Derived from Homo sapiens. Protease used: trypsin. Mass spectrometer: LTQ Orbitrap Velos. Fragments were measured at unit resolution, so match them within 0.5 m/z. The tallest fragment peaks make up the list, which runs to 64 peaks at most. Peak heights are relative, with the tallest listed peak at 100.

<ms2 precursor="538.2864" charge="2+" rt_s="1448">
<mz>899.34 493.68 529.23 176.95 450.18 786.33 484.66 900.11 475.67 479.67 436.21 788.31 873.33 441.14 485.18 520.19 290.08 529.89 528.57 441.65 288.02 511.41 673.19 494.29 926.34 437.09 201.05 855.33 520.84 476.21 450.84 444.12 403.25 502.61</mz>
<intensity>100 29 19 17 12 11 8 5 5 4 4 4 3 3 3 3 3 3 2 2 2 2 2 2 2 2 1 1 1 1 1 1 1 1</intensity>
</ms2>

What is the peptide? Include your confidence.
1. TWRNDLISA [99%]

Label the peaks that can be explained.
y2 = 176.95, y3 = 290.08, y7 = 788.31, b2 = 288.02, b3 = 444.12, b5 = 673.19, b6 = 786.33, b7 = 899.34, b7^2 = 450.18, b8^2 = 493.68, b8-H2O^2 = 484.66, precursor-H2O^2 = 529.23